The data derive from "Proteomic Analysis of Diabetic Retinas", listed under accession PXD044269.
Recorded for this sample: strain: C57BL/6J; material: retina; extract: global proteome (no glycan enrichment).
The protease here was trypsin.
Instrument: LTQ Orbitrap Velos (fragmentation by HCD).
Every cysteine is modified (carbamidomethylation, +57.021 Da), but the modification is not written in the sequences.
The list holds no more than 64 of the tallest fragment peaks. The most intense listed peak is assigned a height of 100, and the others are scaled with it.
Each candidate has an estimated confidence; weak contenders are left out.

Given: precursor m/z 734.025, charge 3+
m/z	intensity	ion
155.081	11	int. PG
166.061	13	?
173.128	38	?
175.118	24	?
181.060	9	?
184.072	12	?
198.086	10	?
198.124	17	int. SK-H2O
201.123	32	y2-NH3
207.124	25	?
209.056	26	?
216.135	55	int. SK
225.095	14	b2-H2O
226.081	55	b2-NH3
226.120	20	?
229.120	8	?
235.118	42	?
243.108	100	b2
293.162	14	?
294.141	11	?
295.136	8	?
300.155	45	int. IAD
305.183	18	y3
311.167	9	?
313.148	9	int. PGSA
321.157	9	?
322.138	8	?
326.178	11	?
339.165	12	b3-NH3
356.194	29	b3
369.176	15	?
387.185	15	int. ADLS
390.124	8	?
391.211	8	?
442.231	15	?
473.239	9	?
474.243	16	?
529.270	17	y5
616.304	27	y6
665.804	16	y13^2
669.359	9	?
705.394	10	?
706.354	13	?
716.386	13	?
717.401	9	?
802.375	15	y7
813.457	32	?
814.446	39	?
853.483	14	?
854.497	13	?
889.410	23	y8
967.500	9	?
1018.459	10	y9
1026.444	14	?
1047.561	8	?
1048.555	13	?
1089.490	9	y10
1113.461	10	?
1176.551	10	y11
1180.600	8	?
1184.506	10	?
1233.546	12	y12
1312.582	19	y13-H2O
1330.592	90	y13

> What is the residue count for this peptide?
The peptide has 21 residues.

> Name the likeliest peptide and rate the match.
NQIADLSKPGSAESWSSHSAK (99%)

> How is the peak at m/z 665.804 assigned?
m/z: 665.804 | Ion: y13^2 | Description: the last 13 residues (PGSAESWSSHSAK), charge 2+

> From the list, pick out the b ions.
b2 and b3.

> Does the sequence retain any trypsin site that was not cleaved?
None present.

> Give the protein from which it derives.
Lengsin (Lgsn, Q8CIX8), residues 59 to 79.